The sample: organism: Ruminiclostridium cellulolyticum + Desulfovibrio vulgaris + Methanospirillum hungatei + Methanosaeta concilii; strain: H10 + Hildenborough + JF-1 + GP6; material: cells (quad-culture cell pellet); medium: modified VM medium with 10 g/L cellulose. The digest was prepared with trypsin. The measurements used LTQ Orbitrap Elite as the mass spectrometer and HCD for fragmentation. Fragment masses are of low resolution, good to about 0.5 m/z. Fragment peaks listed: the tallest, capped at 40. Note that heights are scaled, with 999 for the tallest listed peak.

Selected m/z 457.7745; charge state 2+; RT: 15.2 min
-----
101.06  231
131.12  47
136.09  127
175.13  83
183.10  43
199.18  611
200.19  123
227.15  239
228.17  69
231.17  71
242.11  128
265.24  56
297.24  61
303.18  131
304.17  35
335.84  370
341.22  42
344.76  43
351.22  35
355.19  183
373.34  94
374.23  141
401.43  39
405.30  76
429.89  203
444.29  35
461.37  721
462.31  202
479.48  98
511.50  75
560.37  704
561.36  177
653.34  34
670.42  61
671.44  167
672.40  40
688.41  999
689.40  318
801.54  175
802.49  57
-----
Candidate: ILQVSAGAR [confident, 99%]
PTMs: none
Molecular formula: C39H71N13O12
Calculated mass: 913.5345 Da
Precursor mass error: -0.1 ppm
Explained intensity: 78%
Order taken from the database: G7-A8
Annotated peaks: 175.13 (y1+); 199.18 (a2+); 227.15 (b2+); 231.17 (y5++); 303.18 (y3+); 335.84 (y7-H2O++); 344.76 (y7++); 355.19 (b3+); 374.23 (y4+); 401.43 (y8++); 444.29 (y5-NH3+); 461.37 (y5+); 462.31 (y5+ 13C); 560.37 (y6+); 561.36 (y6+ 13C); 670.42 (y7-H2O+); 671.44 (y7-NH3+); 672.40 (y7-NH3+ 13C); 688.41 (y7+); 689.40 (y7+ 13C); 801.54 (y8+); 802.49 (y8+ 13C)